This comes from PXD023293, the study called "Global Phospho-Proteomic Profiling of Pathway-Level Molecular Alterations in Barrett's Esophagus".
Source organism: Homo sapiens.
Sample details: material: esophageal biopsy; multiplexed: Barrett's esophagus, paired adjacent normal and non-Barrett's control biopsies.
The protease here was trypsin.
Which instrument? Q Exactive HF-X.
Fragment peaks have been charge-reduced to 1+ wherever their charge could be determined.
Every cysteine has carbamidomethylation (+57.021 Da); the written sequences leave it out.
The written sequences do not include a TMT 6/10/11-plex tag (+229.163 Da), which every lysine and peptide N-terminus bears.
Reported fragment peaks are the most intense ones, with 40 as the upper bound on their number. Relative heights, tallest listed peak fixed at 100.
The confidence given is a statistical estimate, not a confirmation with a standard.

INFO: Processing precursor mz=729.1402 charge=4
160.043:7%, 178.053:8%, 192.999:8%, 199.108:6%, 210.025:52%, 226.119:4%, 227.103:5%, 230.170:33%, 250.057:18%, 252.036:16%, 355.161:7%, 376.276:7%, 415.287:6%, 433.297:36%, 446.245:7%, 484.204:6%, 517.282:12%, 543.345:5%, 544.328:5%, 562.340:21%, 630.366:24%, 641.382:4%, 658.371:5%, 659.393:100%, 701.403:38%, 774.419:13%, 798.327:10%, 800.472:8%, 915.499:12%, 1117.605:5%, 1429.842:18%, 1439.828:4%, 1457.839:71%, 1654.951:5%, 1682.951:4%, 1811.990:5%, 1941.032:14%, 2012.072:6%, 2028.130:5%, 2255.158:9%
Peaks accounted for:
  376.276 y1 +K
  433.297 y2 +G
  562.340 y3 +E
  659.393 y4 +P
  774.419 y5 +D
  446.245 b2 +SE
  517.282 b3 +A
  630.366 b4 +L
  701.403 b5 +A
  800.472 b6 +V
  915.499 b7 +D
  1457.839 b11
  1682.951 b14 +PGA
  1811.990 b15 +E
  1941.032 b16 +E
  2012.072 b17 +A
  2255.158 b19 +QD
  415.287 y2-18
  544.328 y3-18
  641.382 y4-18
  1439.828 b11-18
  1429.842 a11
  1654.951 a14
  199.108 int(PE-28)
  226.119 int(PGA)
  227.103 int(PE)
  355.161 int(PGAE)
  484.204 int(PGAEE)
  543.345 int(GAGK)
  230.170 tag ion
Peptide call: SEALAVDGAGKPGAEEAQDPEGK
Posterior probability: 99%
Mods: only the fixed ones
Molecular formula: C116[13C]12H208N29[15N]3O44
Calculated monoisotopic mass: 2912.5336 Da
Precursor mass error: -0.6 ppm
Bonds covered: 16 of 22
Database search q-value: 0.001
From protein: Chromogranin-A (CHGA, P10645)
Residues: 272-294
Order taken from the database: S1-E2, G8-K11, P12-A14